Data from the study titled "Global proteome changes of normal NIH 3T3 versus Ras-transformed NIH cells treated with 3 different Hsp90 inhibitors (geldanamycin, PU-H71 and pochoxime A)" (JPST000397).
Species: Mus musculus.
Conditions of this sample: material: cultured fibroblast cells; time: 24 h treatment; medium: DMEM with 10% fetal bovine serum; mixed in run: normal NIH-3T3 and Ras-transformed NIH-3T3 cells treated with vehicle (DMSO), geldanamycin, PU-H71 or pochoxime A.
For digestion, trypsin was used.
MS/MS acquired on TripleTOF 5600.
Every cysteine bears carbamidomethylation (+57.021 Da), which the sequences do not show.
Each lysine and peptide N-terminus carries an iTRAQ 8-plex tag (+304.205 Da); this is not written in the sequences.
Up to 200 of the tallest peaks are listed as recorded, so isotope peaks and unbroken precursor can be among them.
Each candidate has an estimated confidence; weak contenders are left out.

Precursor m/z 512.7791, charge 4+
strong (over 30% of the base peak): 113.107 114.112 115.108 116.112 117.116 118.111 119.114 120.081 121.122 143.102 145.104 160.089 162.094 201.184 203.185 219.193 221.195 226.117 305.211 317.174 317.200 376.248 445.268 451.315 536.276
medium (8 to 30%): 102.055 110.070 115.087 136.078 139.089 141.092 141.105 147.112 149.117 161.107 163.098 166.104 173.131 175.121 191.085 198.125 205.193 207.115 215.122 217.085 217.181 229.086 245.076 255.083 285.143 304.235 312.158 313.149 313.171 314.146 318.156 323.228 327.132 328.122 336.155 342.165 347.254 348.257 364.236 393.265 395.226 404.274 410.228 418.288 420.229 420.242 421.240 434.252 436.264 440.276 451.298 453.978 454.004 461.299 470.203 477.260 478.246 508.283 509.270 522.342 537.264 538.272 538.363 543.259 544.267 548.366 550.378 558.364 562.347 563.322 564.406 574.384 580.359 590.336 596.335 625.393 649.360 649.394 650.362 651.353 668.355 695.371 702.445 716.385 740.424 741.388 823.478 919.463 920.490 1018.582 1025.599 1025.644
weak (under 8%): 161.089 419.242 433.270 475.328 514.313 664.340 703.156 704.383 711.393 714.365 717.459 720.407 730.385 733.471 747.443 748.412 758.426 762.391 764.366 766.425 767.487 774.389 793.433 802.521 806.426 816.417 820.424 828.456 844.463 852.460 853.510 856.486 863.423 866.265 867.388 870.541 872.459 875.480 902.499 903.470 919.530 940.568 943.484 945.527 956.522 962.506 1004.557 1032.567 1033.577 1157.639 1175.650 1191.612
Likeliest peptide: ACIPQSFTVDSSK [very likely, 90%]
Theoretical neutral mass: 2047.0870 Da | Explained intensity: 26% | Protein: Filamin-B (Flnb, Q80X90) | Protein's organism: Mus musculus | Observed mass: 2047.087 Da
Peak identities:
451.315  y1
420.242  y5++
376.248  b1
536.276  b2
649.360  b3
943.484  b6-H2O
1191.612  b8-H2O
508.283  p-H2O++++
305.211  intact tag
113.107  tag reporter
114.112  tag reporter
115.108  tag reporter
116.112  tag reporter
117.116  tag reporter
118.111  tag reporter
119.114  tag reporter
121.122  tag reporter